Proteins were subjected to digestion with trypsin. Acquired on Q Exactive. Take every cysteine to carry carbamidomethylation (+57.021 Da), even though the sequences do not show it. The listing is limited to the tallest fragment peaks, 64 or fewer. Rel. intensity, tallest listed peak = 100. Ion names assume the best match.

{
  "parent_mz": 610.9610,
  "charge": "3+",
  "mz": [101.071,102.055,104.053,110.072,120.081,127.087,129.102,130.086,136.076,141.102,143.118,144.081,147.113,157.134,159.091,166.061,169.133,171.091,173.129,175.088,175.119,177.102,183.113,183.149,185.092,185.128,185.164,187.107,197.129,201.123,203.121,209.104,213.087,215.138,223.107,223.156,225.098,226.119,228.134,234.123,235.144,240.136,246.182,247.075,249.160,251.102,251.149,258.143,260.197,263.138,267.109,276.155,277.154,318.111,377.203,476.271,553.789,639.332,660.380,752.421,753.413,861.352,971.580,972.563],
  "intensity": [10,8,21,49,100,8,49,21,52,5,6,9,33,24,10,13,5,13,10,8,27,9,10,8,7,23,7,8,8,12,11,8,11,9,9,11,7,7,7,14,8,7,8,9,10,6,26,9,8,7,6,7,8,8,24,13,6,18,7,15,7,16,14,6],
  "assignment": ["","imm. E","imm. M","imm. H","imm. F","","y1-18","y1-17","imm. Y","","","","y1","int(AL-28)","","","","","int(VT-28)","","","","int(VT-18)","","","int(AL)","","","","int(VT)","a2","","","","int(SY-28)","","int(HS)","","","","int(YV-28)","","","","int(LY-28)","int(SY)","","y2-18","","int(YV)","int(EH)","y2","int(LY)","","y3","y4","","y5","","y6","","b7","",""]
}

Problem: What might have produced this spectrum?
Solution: MVEHSYNFALYVTEK
Confidence: 99%
Competing matches: none

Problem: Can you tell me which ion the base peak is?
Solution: m/z 120.081 is due to imm. F, that is, the immonium ion of phenylalanine.

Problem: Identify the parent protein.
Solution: GNAT family N-acetyltransferase (NCU04039, Q7RZH6), residues 56 to 70.

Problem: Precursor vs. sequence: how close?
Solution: The calculated m/z comes out at 610.9626, for an error of -2.5 ppm.